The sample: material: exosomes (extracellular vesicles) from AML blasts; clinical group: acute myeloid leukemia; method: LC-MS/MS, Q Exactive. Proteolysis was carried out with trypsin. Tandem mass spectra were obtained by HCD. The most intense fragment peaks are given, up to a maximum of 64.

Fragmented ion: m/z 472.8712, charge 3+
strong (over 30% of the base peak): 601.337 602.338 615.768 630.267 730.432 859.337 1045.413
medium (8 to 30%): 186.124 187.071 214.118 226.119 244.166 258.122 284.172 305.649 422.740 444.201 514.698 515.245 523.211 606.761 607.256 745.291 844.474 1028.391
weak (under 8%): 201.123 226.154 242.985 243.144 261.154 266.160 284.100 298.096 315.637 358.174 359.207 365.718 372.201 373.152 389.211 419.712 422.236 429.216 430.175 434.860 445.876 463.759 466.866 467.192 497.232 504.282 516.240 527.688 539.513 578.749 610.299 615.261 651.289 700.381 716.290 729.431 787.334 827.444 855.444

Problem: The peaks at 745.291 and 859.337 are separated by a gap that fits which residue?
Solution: The gap amounts to 114.046; the matching residue is asparagine (N) at residue mass 114.043.

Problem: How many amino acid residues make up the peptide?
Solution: Residues: 12.

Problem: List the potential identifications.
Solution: DAGKWNDDAC(cam)HK
Assignment confidence: 99%

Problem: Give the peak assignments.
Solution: 615.77 y10²⁺, 859.34 y7, 630.27 y5, 1045.41 y8, 186.12 internal GK, 607.26 y10-NH3²⁺, 745.29 y6, 515.25 y4, 187.07 b2, 514.70 y8-NH3²⁺, 284.17 y2, 444.20 y3, 523.21 y8²⁺, 258.12 y4²⁺, 1028.39 y8-NH3, 606.76 y10-H2O²⁺, 298.10 internal C(cam)H, 467.19 parent-NH3³⁺, 266.16 y2-H2O, 651.29 y11²⁺, 787.33 b7, 373.15 y6²⁺, 578.75 y9-NH3²⁺, 372.20 internal GKW, 466.87 parent-H2O³⁺, 315.64 y5²⁺, 430.18 y7²⁺, 497.23 y4-H2O

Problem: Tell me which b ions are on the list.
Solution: b2 and b7.

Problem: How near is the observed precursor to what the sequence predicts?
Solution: The calculated m/z equals 472.8702; accordingly, the error equals +2.1 ppm.